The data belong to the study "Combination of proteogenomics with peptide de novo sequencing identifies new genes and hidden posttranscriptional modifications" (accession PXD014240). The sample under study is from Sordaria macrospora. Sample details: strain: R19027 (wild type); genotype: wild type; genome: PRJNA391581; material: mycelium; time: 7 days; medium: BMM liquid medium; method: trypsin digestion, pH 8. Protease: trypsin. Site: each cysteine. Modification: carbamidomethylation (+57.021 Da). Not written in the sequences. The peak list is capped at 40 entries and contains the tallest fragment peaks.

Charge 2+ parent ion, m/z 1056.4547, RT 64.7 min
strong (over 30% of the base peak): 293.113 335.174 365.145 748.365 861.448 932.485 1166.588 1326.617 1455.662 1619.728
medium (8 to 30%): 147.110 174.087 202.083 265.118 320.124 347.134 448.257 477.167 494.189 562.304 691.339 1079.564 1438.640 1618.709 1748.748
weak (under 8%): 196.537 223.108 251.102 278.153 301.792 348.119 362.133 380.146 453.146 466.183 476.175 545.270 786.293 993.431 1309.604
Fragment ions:
* 278.153 = y2
* 335.174 = y3
* 448.257 = y4
* 562.304 = y5
* 691.339 = y6
* 748.365 = y7
* 861.448 = y8
* 932.485 = y9
* 1079.564 = y10
* 1166.588 = y11
* 1326.617 = y12
* 1455.662 = y13
* 1618.709 = y14
* 202.083 = b2
* 365.145 = b3
* 494.189 = b4
* 786.293 = b6
* 545.270 = y5-17
* 1309.604 = y12-17
* 1438.640 = y13-17
* 347.134 = b3-18
* 348.119 = b3-17
* 476.175 = b4-18
* 477.167 = b4-17
* 174.087 = a2
* 223.108 = internal SY-28
* 251.102 = internal SY
* 265.118 = internal YE-28
* 293.113 = internal YE
* 362.133 = internal SYE-18
* 380.146 = internal SYE
* 453.146 = internal YEC
Putative peptide: NSYEYECSFALGENIGMK, probability 99%
PTMs: only the fixed ones | Chemical formula: C91H134N22O32S2 | Mass error: -1.3 ppm | Intensity explained: 86% | Cleavages seen: 15 of 17 | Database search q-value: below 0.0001 | From protein: Elongation factor 3 (SMACR_03040, A0A8S8ZNZ7) | Position in protein: 820-837 | Protein's organism: Sordaria macrospora | Observed mass: 2110.895 Da | Stretches of unproven order: N1-S2, M17-K18